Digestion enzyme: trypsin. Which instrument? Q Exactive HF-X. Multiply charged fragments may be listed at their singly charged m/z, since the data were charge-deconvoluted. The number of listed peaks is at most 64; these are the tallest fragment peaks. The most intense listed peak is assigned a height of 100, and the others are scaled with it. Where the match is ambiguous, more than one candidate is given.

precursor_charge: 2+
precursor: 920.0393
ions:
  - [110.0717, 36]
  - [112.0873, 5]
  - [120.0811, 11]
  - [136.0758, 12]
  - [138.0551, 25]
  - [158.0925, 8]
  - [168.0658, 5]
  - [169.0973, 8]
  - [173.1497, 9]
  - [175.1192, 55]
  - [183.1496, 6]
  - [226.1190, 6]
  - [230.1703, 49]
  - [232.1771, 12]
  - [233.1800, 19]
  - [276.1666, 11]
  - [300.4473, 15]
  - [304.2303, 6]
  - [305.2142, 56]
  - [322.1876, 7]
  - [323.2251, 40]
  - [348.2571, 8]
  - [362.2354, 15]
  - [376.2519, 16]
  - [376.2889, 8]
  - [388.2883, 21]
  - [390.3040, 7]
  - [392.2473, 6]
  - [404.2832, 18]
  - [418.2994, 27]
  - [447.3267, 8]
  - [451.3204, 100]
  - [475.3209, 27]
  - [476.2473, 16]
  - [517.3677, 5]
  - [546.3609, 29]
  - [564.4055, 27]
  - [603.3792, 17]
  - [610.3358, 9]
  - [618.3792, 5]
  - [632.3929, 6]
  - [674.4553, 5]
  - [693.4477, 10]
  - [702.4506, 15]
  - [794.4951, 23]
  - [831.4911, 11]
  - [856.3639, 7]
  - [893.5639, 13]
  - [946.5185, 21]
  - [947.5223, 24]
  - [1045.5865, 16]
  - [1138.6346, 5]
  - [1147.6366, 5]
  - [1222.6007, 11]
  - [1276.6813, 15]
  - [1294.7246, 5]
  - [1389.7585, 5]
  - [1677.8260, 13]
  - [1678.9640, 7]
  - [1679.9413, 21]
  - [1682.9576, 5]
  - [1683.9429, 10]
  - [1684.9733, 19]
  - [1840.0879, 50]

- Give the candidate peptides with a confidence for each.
  - [TMTpro]-GLAGVEN[Deamidated]VTELK[TMTpro] (near certain, 99%)

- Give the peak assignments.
  tag ion 305.2142, b(1)+ 362.2354, a(2)+ 447.3267, y(1)+ 451.3204, b(2)+ 475.3209, b(3)+ 546.3609, y(2)+ 564.4055, b(4)+ 603.3792, y(8)-NH3++ 610.3358, a(5)+ 674.4553, y(3)+ 693.4477, b(5)+ 702.4506, y(4)+ 794.4951, b(6)+ 831.4911, y(5)+ 893.5639, b(7)+ 946.5185, b(7)+ M+1 947.5223, b(8)+ 1045.5865

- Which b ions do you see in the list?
  b1, b2, b3, b4, b5, b6, b7 and b8.

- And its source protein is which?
  Glycogen phosphorylase, muscle form (PYGM, P11217), residues 18 to 29; number of other genes with the same peptide: 1.